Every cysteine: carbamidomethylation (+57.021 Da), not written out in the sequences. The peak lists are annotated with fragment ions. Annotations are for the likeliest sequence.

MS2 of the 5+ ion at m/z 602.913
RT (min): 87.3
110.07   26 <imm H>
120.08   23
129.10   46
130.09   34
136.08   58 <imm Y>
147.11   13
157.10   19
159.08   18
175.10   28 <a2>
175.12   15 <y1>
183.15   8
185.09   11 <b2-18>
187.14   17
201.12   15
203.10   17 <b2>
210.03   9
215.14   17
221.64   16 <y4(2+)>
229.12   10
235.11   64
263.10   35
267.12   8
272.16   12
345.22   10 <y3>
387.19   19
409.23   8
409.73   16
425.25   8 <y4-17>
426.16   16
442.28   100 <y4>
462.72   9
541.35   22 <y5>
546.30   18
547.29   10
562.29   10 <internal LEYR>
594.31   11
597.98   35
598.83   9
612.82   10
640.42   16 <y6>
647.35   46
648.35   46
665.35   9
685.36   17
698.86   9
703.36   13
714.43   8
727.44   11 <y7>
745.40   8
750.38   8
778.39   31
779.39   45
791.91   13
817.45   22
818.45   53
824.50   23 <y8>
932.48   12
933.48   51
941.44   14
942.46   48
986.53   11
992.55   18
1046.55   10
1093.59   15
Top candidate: TTLEYRPVIDHTLDEKDCPSVVPAVR
Match probability: 0.90
Mods: only the fixed ones
Molecular formula: C131H212N36O43S
Share of listed intensity explained: 27%
Bonds covered: 8 of 25
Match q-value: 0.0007
Source protein: succinate dehydrogenase (DPMN_021450, A0A9D4NM66)
Residues: 229-254
Stretches of unproven order: L3-C18, A24-V25
Looks chimeric with: DFYMTNSIGR/2 at m/z 602.28, with b2 (263.10) | b3 (426.16) | y5 (546.30) | y6 (647.35) | y7 (778.39)

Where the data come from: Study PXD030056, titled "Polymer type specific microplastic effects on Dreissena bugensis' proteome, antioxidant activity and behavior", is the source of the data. Sample source (organism): Dreissena rostriformis bugensis. The sample: material: digestive gland. The digest was prepared with trypsin. Analysis was carried out on Q Exactive HF-X.